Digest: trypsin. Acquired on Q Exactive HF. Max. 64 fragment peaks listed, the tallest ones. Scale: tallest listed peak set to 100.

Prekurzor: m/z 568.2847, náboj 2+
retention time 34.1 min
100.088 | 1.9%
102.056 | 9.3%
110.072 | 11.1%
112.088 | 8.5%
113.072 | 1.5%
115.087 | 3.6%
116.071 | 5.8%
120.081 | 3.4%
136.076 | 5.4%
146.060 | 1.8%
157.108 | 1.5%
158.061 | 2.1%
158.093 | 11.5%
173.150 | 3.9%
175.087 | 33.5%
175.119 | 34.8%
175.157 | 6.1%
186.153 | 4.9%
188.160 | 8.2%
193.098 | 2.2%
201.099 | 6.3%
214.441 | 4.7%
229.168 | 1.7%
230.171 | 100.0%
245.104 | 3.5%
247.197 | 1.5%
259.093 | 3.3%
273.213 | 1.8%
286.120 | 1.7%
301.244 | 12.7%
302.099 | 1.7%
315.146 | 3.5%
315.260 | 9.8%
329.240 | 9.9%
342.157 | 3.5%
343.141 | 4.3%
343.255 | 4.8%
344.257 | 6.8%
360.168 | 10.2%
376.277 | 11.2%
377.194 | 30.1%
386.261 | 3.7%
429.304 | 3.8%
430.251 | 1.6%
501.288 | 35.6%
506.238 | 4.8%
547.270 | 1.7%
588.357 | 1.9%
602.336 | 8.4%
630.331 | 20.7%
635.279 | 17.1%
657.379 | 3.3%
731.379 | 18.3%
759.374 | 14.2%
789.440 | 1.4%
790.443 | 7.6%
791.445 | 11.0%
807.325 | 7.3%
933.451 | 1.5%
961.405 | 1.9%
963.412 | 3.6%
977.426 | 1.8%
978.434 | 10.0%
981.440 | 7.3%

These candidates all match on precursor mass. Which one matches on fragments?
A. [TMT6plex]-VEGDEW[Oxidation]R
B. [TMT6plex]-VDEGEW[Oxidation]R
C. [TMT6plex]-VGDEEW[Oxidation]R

C, i.e. [TMT6plex]-VGDEEW[Oxidation]R. Number of matched b and y ions: 7 for A, 7 for B and 10 for C.

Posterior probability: 90%
Peak annotations: {"102.056": "immonium E", "112.088": "immonium R-NH3", "157.108": "y1-H2O", "158.093": "y1-NH3", "175.119": "y1", "230.171": "cleaved tag", "301.244": "a1", "302.099": "int. GDE", "329.240": "b1", "360.168": "y2-NH3", "377.194": "y2", "386.261": "b2", "501.288": "b3", "506.238": "y3", "602.336": "a4", "630.331": "b4", "635.279": "y4", "731.379": "a5", "759.374": "b5", "807.325": "y6"}